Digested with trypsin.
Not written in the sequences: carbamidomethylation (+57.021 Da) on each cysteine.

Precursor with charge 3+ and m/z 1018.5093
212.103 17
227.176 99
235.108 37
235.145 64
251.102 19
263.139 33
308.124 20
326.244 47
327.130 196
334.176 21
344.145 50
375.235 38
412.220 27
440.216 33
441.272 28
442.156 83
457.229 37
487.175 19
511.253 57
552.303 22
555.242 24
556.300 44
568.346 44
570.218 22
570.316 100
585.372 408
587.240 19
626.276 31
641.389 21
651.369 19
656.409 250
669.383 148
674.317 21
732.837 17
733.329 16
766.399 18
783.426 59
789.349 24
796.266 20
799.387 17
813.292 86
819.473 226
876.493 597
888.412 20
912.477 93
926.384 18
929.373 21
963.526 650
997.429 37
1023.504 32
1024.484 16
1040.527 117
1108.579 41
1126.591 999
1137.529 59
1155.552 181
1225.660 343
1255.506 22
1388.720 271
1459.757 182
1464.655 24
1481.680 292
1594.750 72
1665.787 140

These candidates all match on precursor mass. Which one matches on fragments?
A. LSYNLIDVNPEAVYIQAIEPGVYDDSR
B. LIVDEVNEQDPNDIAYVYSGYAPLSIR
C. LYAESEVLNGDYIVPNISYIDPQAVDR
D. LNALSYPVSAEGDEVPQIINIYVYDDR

Option B: LIVDEVNEQDPNDIAYVYSGYAPLSIR. A count of matched b and y ions gives 0 for A, 21 for B, 0 for C and 0 for D.

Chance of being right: 99%
Fragment assignments:
PN internal 212.10
b2 227.18
AY internal 235.11
YV-CO internal 235.15
YS internal 251.10
YV internal 263.14
YSG internal 308.12
b3 326.24
DPN internal 327.13
AYV internal 334.18
VDE internal 344.15
y3 375.24
PNDI internal 440.22
b4 441.27
DPND internal 442.16
IVDE internal 457.23
NEQD internal 487.18
PNDIA internal 511.25
b5-H2O 552.30
y5-NH3 568.35
b5 570.32
y5 585.37
a6 641.39
b6-H2O 651.37
y6 656.41
b6 669.38
PNDIAY internal 674.32
b7-NH3 766.40
b7 783.43
y7 819.47
y8 876.49
y9 963.53
b9-NH3 1023.50
b9 1040.53
y10-H2O 1108.58
y10 1126.59
b10 1155.55
y11 1225.66
y12 1388.72
y13 1459.76
b13-NH3 1464.66
b13 1481.68
b14 1594.75
b15 1665.79